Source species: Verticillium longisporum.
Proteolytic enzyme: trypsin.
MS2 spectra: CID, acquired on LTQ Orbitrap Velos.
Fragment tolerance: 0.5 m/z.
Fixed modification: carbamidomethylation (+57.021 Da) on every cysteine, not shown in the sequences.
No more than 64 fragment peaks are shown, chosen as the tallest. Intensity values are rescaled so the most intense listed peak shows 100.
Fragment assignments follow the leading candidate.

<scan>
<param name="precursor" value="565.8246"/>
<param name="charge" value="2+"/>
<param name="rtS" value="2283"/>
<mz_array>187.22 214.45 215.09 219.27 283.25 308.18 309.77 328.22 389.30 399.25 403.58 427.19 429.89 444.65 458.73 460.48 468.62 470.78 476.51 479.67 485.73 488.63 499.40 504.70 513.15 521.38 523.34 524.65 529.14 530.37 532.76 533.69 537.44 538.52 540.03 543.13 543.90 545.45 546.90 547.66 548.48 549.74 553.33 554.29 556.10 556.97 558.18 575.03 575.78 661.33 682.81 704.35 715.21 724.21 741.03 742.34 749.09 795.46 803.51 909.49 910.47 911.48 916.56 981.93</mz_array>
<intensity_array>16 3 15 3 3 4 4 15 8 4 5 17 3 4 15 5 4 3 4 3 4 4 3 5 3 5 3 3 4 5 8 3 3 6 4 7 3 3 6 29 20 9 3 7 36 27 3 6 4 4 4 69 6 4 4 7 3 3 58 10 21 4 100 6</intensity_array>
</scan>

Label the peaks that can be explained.
y3 +TLR at 389.30; y6 +EDA at 704.35; y7 +V at 803.51; y8 +L at 916.56; y8^2 at 458.73; b2 +TL at 215.09; b3 +L at 328.22; b4 +V at 427.19; b7 +EDA at 742.34; a2 at 187.22; a4 at 399.25

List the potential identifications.
TLLVEDATLR
How sure: high, 99%

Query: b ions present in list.
b2, b3, b4 and b7.

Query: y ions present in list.
y3, y6, y7 and y8.